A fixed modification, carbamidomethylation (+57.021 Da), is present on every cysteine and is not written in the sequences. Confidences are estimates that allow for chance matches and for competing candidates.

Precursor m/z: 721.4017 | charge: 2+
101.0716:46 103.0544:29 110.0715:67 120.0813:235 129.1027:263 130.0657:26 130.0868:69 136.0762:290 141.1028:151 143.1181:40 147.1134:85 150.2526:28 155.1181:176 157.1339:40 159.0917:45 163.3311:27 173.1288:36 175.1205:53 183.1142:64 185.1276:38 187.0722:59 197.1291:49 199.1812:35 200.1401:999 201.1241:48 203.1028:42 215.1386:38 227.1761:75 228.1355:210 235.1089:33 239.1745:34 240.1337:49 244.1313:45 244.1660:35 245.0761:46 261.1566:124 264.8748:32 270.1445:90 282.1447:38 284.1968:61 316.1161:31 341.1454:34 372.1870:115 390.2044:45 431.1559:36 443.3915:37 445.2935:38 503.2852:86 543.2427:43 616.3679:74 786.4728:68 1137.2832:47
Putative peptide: NIADEIGILLENK
How sure: 0.99
Modifications: none | Molecular formula: C63H108N16O22 | Mass error: +4.5 ppm | Intensity explained: 58% | Bonds covered: 8 of 12 | Protein: Uncharacterized protein (HMPREF9195_01617, A0AA87NTY4) | Location: 39-51 | Order taken from the database: N1-I2, A3-E5, G7-I8
Peak annotations: 147.1134: y1, 261.1566: y2, 390.2044: y3, 503.2852: y4, 616.3679: y5, 786.4728: y7, 228.1355: b2, 543.2427: b5, 129.1027: y1-H2O, 130.0868: y1-NH3, 244.1313: y2-NH3, 372.1870: y3-H2O, 282.1447: b3-NH3, 200.1401: a2, 157.1339: int(IA-CO), 185.1276: int(IA), 187.0722: int(AD), 199.1812: int(IL-CO), 227.1761: int(IL), 245.0761: int(DE), 284.1968: int(IGI), 316.1161: int(ADE)

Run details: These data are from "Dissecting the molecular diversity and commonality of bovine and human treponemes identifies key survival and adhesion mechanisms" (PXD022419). Enzymatic digestion was performed using trypsin. The mass spectrometer was Q Exactive.